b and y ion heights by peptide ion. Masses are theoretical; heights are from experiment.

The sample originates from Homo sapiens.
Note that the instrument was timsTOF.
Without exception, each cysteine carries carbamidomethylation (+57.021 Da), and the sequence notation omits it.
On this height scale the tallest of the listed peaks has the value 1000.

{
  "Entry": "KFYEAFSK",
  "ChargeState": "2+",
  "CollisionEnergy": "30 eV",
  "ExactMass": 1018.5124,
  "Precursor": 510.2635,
  "Mz": [234.145,276.171,381.213,439.234,452.250,568.277,581.293,639.314,744.356,786.382,873.414,891.425],
  "y": [157,141,477,467,310,86,553,388,878,125,159,1000],
  "ion": ["y2","b2","y3","b3","y4","b4","y5","b5","y6","b6","b7","y7"]
}

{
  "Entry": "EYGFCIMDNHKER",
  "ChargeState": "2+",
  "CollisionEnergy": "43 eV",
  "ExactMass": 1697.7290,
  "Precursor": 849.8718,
  "Mz": [304.162,350.135,432.257,569.315,657.234,683.358,770.318,798.385,929.426,1042.510,1202.541],
  "y": [1000,525,356,604,624,436,208,485,505,376,346],
  "ion": ["y2","b3","y3","y4","b5","y5","b6","y6","y7","y8","y9"]
}

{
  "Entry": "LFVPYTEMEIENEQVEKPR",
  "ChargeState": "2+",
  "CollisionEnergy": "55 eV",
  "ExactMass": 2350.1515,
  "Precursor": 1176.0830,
  "Mz": [272.172,457.281,1110.518,1128.564,1501.732],
  "y": [1000,558,636,70,488],
  "ion": ["y2","b4","b9","y9","y12"]
}

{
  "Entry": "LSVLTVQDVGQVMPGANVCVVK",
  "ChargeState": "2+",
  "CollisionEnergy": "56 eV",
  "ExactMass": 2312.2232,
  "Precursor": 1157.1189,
  "Mz": [300.192,505.280,514.324,613.392,718.392,741.451,789.429,856.477,943.503,955.546,1074.543,1173.612,1239.694,1457.760,1572.787],
  "y": [1000,790,726,695,610,547,653,442,105,642,537,474,979,368,242],
  "ion": ["b3","y4","b5","b6","y6","b7","y7","b8","y9","b9","y10","y11","b12","y14","y15"]
}

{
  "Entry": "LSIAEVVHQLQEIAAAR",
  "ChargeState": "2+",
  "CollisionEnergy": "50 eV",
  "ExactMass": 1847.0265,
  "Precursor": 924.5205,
  "Mz": [201.123,314.207,317.193,385.245,388.230,501.314,514.287,613.356,712.424,758.416,849.483,871.500,977.541,999.558,1090.625,1136.617,1235.686,1347.727,1531.848],
  "y": [987,987,436,705,1000,474,410,961,705,846,333,654,449,885,680,833,756,167,526],
  "ion": ["b2","b3","y3","b4","y4","y5","b5","b6","b7","y7","b8","y8","b9","y9","b10","y10","y11","b12","b14"]
}

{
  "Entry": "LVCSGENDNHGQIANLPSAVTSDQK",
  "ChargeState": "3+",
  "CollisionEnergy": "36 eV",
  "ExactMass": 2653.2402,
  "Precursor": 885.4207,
  "Mz": [373.190,466.738,578.278,615.820,646.286,656.273,677.346,712.815,748.333,748.384,805.355,835.416,861.897,875.356,932.468,1004.988,1045.552,1069.509,1098.020,1141.536,1159.595,1221.551,1311.538],
  "y": [726,459,556,711,1000,629,570,763,400,200,682,185,341,415,533,407,444,348,104,629,393,393,319],
  "ion": ["b3","y9(2+)","y5","y12(2+)","b6","b12(2+)","y6","b13(2+)","b14(2+)","y7","b15(2+)","y8","b16(2+)","b8","y9","y19(2+)","y10","y20(2+)","y21(2+)","y22(2+)","y11","y23(2+)","b12"]
}

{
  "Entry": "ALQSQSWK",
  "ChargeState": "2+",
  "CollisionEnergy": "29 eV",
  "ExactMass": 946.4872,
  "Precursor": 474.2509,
  "Mz": [333.192,400.219,420.224,548.283,615.310,635.315,763.373,876.457],
  "y": [514,542,1000,587,835,330,835,183],
  "ion": ["y2","b4","y3","y4","b6","y5","y6","y7"]
}

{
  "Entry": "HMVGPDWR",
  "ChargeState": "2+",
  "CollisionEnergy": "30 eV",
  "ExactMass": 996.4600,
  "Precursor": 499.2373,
  "Mz": [269.107,361.198,368.175,476.225,522.249,573.278,630.299,637.276,729.368,860.408],
  "y": [360,812,634,145,157,123,277,145,1000,948],
  "ion": ["b2","y2","b3","y3","b5","y4","y5","b6","y6","y7"]
}

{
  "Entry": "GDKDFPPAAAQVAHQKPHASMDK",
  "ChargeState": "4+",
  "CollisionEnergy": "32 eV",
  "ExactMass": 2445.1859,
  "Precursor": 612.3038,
  "Mz": [393.180,393.184,414.698,485.735,549.764,551.249,563.246,589.790,660.299,688.308,785.361,845.428,899.426,913.456,948.479,970.463,1249.611],
  "y": [216,432,547,367,1000,439,460,748,194,640,302,813,460,245,302,576,309],
  "ion": ["y3","y7(2+)","b8(2+)","b10(2+)","b11(2+)","y5","b5","y10(2+)","b6","y6","y7","y16(2+)","b9","y8","b18(2+)","b10","y11"]
}

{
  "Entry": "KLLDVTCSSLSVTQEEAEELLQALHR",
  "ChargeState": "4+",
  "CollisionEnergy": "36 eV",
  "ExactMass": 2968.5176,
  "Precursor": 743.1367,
  "Mz": [569.366,737.442,783.400,833.923,850.526,917.476,926.974],
  "y": [593,506,914,1000,136,901,358],
  "ion": ["b5","y6","y13(2+)","y14(2+)","y7","b8","y16(2+)"]
}

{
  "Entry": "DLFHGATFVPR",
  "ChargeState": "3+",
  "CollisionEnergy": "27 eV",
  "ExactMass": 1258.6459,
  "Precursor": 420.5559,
  "Mz": [272.172,371.240,442.741,513.246,518.309,570.267,619.356,641.304,690.393,742.352,747.415,884.474,889.420],
  "y": [725,188,725,1000,584,785,369,450,356,826,873,141,67],
  "ion": ["y2","y3","y8(2+)","b4","y4","b5","y5","b6","y6","b7","y7","y8","b8"]
}